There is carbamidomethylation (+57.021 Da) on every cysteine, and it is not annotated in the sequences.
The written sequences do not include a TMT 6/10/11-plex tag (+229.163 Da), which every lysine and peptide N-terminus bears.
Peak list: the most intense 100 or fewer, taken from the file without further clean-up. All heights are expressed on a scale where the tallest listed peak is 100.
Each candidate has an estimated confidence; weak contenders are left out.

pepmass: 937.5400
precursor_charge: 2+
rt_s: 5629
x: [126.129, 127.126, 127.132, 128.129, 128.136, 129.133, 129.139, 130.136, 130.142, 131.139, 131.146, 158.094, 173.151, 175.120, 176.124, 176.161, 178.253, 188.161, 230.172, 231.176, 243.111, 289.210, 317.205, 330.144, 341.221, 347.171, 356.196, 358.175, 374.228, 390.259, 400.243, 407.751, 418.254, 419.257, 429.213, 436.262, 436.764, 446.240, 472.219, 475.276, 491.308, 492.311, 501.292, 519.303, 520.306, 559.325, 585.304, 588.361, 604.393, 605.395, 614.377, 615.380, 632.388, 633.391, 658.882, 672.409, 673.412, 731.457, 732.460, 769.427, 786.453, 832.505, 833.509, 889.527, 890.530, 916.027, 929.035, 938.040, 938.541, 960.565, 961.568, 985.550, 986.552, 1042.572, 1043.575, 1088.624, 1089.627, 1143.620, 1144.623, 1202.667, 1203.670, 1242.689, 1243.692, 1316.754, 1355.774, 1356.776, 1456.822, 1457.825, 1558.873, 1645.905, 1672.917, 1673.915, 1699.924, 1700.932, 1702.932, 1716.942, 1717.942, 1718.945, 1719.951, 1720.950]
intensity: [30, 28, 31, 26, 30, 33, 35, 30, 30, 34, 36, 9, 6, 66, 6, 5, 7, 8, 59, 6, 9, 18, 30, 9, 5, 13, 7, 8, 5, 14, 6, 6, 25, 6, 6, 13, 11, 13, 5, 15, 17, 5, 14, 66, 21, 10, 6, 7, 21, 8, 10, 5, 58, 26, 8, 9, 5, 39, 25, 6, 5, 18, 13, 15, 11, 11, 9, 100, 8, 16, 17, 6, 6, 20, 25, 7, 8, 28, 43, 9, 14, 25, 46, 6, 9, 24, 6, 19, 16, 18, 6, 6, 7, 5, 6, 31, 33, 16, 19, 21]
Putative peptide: STTIVTGAQNLLVGDR - 0.99
Modifications: only the fixed ones; Molecular formula: C77[13C]4H141N22[15N]O27; Theoretical neutral mass: 1873.0472 Da; Backbone bonds with an ion: 14 of 15; Protein match: Phenylalanine--tRNA ligase beta subunit (pheT, B8G0L9); Protein positions: 73-88; Taxon: Desulfitobacterium hafniense; Neutral mass: 1873.065 Da; Order not fixed by the main ion series: G14-D15
Peak assignments:
reporter ion: 126.129
reporter ion: 127.126
reporter ion: 127.132
reporter ion: 128.129
reporter ion: 128.136
reporter ion: 129.133
reporter ion: 129.139
reporter ion: 130.136
reporter ion: 130.142
reporter ion: 131.139
reporter ion: 131.146
y1-17: 158.094
y1: 175.120
y1 iso1: 176.124
intact tag: 230.172
intact tag iso1: 231.176
int(QN): 243.111
a1: 289.210
b1: 317.205
y3-17: 330.144
int(NLL): 341.221
y3: 347.171
int(QNL): 356.196
int(TGAQ): 358.175
a2: 390.259
b2-18: 400.243
b2: 418.254
b2 iso1: 419.257
y4-17: 429.213
y4: 446.240
a3: 491.308
a3 iso1: 492.311
b3-18: 501.292
b3: 519.303
b3 iso1: 520.306
y5: 559.325
a4: 604.393
a4 iso1: 605.395
b4-18: 614.377
b4-18 iso1: 615.380
b4: 632.388
b4 iso1: 633.391
y6: 672.409
y6 iso1: 673.412
b5: 731.457
b5 iso1: 732.460
y7-17: 769.427
y7: 786.453
b6: 832.505
b6 iso1: 833.509
b7: 889.527
b7 iso1: 890.530
b8: 960.565
b8 iso1: 961.568
y9: 985.550
y9 iso1: 986.552
y10: 1042.572
y10 iso1: 1043.575
b9: 1088.624
b9 iso1: 1089.627
y11: 1143.620
b10: 1202.667
y12: 1242.689
y13: 1355.774
y14: 1456.822

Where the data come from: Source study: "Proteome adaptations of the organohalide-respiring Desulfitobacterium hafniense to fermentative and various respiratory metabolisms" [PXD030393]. Source organism: Desulfitobacterium hafniense DCB-2. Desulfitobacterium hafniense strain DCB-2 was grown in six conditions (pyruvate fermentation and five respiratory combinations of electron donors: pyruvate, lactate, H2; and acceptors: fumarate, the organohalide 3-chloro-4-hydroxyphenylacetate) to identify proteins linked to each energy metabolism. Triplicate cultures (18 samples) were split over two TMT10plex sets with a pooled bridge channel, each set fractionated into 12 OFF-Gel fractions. Sample details: strain: DCB-2; material: cells; extract: OFF-Gel peptide fraction; fraction: 07. The digestion used trypsin. Spectra were recorded on Orbitrap Fusion Lumos using HCD fragmentation.